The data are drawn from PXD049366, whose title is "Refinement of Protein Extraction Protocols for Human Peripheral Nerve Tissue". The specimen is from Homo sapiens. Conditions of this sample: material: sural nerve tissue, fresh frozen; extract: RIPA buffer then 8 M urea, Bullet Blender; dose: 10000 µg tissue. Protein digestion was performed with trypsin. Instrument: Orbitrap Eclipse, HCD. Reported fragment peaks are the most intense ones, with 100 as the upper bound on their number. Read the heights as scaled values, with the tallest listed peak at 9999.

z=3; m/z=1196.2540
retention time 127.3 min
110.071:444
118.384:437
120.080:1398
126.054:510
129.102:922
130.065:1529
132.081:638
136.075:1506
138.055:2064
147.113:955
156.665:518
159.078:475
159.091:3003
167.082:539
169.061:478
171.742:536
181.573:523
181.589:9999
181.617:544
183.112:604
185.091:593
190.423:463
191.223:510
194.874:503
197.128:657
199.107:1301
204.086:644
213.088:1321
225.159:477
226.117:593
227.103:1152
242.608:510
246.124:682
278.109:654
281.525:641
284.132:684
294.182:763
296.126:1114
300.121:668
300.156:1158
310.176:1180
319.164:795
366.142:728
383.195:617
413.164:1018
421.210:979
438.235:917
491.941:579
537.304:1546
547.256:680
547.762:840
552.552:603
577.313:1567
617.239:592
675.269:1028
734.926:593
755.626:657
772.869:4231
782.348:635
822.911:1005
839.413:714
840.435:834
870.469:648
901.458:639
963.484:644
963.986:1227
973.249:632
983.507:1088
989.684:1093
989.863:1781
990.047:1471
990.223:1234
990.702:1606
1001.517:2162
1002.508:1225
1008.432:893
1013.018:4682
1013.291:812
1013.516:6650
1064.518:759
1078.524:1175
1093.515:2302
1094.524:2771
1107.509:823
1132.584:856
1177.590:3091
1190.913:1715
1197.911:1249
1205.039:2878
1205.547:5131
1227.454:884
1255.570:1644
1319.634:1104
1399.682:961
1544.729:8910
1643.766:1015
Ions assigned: 147.113 is y1 +K; 310.176 is y2 +Y; 438.235 is y3 +Q; 537.304 is y4 +V; 870.469 is y7 +SFV; 1544.729 is y13; 772.869 is y13 2+; 300.156 is b3 +LGE; 1001.517 is b10; 129.102 is y1-H2O; 421.210 is y3-NH3; 983.507 is b10-H2O; 300.121 is int. PDS; 383.195 is int. VPEG; 413.164 is int. PEGE; 120.080 is imm(F); 136.075 is imm(Y); 159.091 is imm(W)
Proposed peptide: LGELTVTDATPDSVGLSWTVPEGEFDSFVVQYK
Assignment confidence: 0.90
Alternatives: -
Modifications: none; Elemental formula: C163H244N36O55; Theoretical neutral mass: 3585.7403 Da; Cleavages seen: 8 of 32; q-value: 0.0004; From protein: Tenascin-X (TNXB, P22105); Neutral mass: 3585.740 Da